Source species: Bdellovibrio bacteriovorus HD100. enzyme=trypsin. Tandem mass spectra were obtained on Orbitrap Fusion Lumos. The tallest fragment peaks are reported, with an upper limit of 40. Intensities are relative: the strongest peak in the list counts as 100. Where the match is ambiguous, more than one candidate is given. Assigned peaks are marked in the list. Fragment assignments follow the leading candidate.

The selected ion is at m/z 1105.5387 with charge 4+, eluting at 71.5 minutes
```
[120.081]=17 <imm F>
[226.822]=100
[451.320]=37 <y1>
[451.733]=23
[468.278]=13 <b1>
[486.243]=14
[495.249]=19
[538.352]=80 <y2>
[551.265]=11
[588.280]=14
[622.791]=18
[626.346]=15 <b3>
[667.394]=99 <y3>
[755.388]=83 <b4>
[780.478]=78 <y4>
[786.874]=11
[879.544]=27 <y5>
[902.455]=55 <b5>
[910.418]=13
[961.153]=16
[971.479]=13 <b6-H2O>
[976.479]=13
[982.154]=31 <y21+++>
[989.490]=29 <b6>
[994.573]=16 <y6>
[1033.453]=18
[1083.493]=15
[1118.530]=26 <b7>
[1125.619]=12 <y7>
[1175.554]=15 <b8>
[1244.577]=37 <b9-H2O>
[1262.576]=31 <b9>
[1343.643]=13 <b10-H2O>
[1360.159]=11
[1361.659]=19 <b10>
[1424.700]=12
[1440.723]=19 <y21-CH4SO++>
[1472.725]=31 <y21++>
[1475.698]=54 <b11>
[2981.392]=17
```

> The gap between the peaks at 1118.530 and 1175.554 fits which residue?
Observed difference: 57.024. Matching residue: glycine (G). Residue mass: 57.021.

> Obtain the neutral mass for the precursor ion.
M = (m/z − 1.00728) × 4 = 4418.126 Da.

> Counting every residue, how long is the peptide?
32 residues.

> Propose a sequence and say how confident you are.
[TMTpro]-YGTEFSEGSVNPPASVK[TMTpro]DDEGNEM[Oxidation]EMDVIESK[TMTpro] (0.95)

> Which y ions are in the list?
y1, y2, y3, y4, y5, y6, y7 and y21.

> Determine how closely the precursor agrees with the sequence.
The theoretical m/z is 1105.5383, which gives an error of +0.4 ppm.

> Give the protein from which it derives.
Uncharacterized protein (Bd2403, Q6MKI7), residues 125 to 156.